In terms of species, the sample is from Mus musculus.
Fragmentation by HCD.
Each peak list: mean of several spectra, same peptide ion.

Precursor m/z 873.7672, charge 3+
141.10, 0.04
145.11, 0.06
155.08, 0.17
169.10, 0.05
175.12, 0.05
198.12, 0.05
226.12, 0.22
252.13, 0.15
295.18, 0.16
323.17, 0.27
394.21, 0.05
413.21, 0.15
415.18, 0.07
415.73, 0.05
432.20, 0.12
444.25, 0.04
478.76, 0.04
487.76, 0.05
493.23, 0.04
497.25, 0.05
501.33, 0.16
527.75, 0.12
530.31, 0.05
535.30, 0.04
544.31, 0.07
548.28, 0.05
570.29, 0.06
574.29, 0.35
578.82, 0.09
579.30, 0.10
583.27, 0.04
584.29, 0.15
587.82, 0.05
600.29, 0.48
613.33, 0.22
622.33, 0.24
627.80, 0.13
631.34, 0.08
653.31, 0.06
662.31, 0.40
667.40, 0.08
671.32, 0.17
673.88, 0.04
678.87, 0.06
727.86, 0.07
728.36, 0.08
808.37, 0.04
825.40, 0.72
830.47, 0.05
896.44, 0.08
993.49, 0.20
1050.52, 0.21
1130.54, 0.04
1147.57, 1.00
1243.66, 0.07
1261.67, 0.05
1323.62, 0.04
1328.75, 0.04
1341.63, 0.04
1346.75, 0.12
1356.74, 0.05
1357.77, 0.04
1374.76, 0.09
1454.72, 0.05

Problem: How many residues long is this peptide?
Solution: 23 residues in total.

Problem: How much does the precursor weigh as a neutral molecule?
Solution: 2618.280 Da; that is (m/z − 1.00728) times 3.

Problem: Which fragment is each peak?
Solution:
141.10  int PA-CO
145.11  tag ion
155.08  int PG
169.10  int PA
175.12  y1
198.12  int PQ-CO
226.12  int PQ
252.13  int PGP
323.17  int PQP
394.21  int PAPQ
413.21  y7²⁺
415.18  y3-NH3
415.73  b6-H3PO4²⁺
432.20  y3
444.25  b7-H3PO4²⁺
487.76  b8-H3PO4²⁺
493.23  b7²⁺
497.25  y9²⁺
501.33  b3
527.75  b8-H2O²⁺
544.31  b9-H3PO4²⁺
548.28  int PGPAPQ
574.29  y11²⁺
583.27  y5-NH3
584.29  b9-H2O²⁺
587.82  b10-H3PO4²⁺
600.29  y5
627.80  b10-H2O²⁺
631.34  b11-H3PO4²⁺
667.40  b5-H3PO4
671.32  b11-H2O²⁺
727.86  b12-H2O²⁺
728.36  b12-H2O²⁺+i
808.37  y7-NH3
825.40  y7
830.47  b6-H3PO4
896.44  y8
993.49  y9
1050.52  y10
1130.54  y11-NH3
1147.57  y11
1261.67  b11-H3PO4
1341.63  b11-H2O
1374.76  b12-H3PO4
1454.72  b12-H2O

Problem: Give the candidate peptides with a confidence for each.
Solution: [iTRAQ4plex]-LSRPS[Phospho]YGSISSLPGPAPQPAPC[Carbamidomethyl]R [95%]

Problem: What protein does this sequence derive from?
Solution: Natural resistance-associated macrophage protein 1 (Slc11a1, P41251), residues 10 to 32.